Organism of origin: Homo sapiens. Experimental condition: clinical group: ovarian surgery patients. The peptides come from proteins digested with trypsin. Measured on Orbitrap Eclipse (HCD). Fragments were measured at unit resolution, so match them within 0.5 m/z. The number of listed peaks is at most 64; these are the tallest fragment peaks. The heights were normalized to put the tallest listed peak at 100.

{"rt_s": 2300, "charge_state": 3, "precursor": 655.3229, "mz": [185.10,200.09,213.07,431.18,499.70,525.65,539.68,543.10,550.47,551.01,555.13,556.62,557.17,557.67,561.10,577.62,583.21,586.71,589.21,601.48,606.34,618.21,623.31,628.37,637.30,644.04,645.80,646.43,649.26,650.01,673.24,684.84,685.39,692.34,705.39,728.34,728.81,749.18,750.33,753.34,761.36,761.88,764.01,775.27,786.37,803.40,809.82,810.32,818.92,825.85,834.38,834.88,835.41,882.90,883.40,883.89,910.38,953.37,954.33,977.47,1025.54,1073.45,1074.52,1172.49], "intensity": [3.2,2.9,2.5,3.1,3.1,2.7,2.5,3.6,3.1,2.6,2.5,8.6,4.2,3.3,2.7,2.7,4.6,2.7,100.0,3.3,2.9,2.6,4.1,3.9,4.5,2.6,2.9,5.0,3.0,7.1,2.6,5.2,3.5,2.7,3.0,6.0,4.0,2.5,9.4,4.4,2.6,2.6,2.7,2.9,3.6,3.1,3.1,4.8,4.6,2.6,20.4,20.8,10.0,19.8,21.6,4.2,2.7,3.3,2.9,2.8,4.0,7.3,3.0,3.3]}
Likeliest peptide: GAAPPDSPVVYSDRAGYNK
How sure: 0.99
Calculated mass: 1962.9436 Da; Intensity explained: 45%; Bond coverage: 7 of 18; Protein match: LIM and cysteine-rich domains protein 1 (LMCD1, Q9NZU5); Position in protein: 248-266; Taxon: Homo sapiens; Neutral mass: 1962.947 Da; Stretches of unproven order: G1-A3, P5-D6, P8-V9, S12-K19
Peak annotations: 910.38 -> y8, 1073.45 -> y9, 1172.49 -> y10, 684.84 -> y12^2, 728.34 -> y13^2, 834.88 -> y15^2, 556.62 -> y15^3, 883.40 -> y16^2, 589.21 -> y16^3, 200.09 -> b3, 1074.52 -> y9 13C